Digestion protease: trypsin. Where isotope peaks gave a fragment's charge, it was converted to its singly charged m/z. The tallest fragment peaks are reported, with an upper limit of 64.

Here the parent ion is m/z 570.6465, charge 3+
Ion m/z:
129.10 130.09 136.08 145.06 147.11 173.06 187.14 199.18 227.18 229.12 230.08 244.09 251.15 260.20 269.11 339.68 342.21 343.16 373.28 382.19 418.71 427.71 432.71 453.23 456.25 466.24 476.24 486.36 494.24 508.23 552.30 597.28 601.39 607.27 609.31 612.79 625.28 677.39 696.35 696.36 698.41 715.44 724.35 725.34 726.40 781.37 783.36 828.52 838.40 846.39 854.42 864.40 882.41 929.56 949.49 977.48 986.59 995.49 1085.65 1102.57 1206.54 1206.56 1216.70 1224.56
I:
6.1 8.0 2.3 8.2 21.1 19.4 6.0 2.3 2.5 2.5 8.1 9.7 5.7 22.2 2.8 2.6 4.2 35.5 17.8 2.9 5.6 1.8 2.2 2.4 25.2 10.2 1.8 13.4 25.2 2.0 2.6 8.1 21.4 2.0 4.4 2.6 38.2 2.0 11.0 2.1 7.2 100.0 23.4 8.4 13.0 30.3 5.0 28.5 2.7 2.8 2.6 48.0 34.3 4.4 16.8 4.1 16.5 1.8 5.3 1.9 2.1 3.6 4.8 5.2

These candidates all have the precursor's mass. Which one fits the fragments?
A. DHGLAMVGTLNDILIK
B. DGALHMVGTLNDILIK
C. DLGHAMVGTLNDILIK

DGALHMVGTLNDILIK, option B.

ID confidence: 0.99
Peaks accounted for:
* 129.10 = y1-H2O
* 130.09 = y1-NH3
* 145.06 = a2
* 147.11 = y1
* 173.06 = b2
* 187.14 = y3 2+
* 199.18 = internal-IL-CO
* 227.18 = internal-IL
* 229.12 = internal-DI
* 230.08 = internal-ND
* 244.09 = b3
* 251.15 = internal-LH
* 260.20 = y2
* 269.11 = internal-HM
* 343.16 = internal-LND
* 373.28 = y3
* 382.19 = internal-LHM
* 432.71 = b9-H2O 2+
* 453.23 = internal-ALHM
* 456.25 = internal-LNDI
* 466.24 = a5
* 486.36 = y4
* 494.24 = b5
* 597.28 = a6
* 601.39 = y5
* 607.27 = b6-H2O
* 612.79 = b12 2+
* 625.28 = b6
* 677.39 = y12 2+
* 696.35 = a7
* 698.41 = y6-NH3
* 715.44 = y6
* 724.35 = b7
* 781.37 = b8
* 828.52 = y7
* 854.42 = a9
* 864.40 = b9-H2O
* 882.41 = b9
* 929.56 = y8
* 977.48 = b10-H2O
* 986.59 = y9
* 995.49 = b10
* 1085.65 = y10
* 1206.56 = b12-H2O
* 1216.70 = y11
* 1224.56 = b12